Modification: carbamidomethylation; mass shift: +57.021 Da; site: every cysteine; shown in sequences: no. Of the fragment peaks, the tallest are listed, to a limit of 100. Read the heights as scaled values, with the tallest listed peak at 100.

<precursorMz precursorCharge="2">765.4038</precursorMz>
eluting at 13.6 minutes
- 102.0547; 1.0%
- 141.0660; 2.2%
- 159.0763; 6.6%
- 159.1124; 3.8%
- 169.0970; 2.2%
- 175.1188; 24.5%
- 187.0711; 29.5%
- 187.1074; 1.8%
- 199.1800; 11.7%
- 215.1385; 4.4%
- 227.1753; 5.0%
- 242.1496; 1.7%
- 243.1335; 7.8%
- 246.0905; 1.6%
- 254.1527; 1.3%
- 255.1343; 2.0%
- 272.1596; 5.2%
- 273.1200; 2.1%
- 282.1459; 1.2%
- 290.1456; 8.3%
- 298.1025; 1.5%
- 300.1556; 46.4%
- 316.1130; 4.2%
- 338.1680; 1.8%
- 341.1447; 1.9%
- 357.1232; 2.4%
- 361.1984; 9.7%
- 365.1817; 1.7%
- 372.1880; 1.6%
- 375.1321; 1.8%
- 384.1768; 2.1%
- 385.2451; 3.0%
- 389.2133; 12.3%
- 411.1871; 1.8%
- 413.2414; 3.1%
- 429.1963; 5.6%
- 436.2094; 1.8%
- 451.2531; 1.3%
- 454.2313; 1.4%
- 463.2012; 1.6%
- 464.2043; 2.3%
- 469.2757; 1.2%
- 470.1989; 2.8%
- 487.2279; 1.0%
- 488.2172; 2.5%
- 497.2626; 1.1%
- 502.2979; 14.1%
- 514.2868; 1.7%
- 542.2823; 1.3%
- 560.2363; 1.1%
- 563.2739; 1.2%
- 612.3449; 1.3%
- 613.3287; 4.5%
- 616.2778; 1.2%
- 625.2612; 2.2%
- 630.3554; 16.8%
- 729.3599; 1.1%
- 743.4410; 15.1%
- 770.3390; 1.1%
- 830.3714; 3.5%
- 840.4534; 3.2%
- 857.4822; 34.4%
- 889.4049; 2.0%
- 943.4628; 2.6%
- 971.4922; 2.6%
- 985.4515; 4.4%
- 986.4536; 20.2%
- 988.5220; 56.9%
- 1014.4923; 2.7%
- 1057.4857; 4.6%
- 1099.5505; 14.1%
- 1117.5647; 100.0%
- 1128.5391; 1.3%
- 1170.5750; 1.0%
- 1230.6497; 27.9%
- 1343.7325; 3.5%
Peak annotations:
m/z 175.1188: y1
m/z 290.1456: y2
m/z 389.2133: y3
m/z 502.2979: y4
m/z 630.3554: y5
m/z 743.4410: y6
m/z 857.4822: y7
m/z 988.5220: y8
m/z 1117.5647: y9
m/z 1230.6497: y10
m/z 1343.7325: y11
m/z 187.0711: b2
m/z 300.1556: b3
m/z 413.2414: b4
m/z 542.2823: b5
m/z 273.1200: y2-17
m/z 372.1880: y3-17
m/z 612.3449: y5-18
m/z 613.3287: y5-17
m/z 840.4534: y7-17
m/z 971.4922: y8-17
m/z 1099.5505: y9-18
m/z 282.1459: b3-18
m/z 770.3390: b7-17
m/z 159.0763: a2
m/z 272.1596: a3
m/z 385.2451: a4
m/z 514.2868: a5
m/z 199.1800: internal-LI-28
m/z 215.1385: internal-EL-28
m/z 227.1753: internal-LI
m/z 242.1496: internal-LQ
m/z 243.1335: internal-EL
m/z 246.0905: internal-MN
m/z 357.1232: internal-EMN-18
m/z 375.1321: internal-EMN
m/z 469.2757: internal-NLQI
m/z 488.2172: internal-IEMN
m/z 102.0547: immonium E
Top hit: GELIEMNLQIVDR (99%)
Formula: C65H112N18O22S; Calculated monoisotopic mass: 1528.7919 Da; Mass error: +0.7 ppm; Explained intensity: 82%; Backbone bonds with an ion: 11 of 12; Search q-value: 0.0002; Neutral mass: 1528.793 Da; Stretches of unproven order: G1-E2

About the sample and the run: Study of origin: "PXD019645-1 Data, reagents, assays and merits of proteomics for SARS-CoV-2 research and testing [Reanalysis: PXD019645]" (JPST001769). Cleaved with trypsin. The spectra were recorded on Orbitrap Fusion Lumos.